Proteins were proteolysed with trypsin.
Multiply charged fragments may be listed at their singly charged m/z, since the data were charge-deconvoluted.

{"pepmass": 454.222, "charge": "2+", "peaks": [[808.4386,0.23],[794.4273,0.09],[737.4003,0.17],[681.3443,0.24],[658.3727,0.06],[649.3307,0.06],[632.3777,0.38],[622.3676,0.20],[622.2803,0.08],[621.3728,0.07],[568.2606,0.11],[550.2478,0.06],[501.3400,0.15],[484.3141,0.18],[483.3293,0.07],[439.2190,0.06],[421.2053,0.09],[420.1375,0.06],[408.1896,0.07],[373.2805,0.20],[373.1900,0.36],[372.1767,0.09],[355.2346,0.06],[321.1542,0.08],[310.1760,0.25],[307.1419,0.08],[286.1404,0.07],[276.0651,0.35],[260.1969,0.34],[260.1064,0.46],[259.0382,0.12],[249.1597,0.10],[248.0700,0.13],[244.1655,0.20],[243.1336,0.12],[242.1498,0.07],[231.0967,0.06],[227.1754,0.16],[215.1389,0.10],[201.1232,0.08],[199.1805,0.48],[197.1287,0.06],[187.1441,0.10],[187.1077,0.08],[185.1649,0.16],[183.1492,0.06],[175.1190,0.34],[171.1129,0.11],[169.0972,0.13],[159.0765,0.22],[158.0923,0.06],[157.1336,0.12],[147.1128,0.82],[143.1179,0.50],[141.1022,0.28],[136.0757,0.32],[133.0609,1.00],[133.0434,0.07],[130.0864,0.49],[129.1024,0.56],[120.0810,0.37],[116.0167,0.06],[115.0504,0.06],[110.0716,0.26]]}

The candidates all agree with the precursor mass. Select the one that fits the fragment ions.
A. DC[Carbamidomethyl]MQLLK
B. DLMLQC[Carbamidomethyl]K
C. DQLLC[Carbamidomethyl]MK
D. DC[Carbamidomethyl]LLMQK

DC[Carbamidomethyl]MQLLK, candidate A. Ion matches (b and y): 6 for A, 2 for B, 1 for C and 3 for D.

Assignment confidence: very high, 99%
Peak labels: y1 = 147.11 | y1-H2O = 129.10 | y1-NH3 = 130.09 | y5 = 632.38 | internal MQL = 373.19 | b2 = 276.07 | y2 = 260.20 | y3 = 373.28 | y4-NH3 = 484.31 | y4 = 501.34 | a2 = 248.07 | imm. C(cam) = 133.04 | y4-H2O = 483.33 | internal QLL = 355.23 | internal C[Carbamidomethyl]MQ = 420.14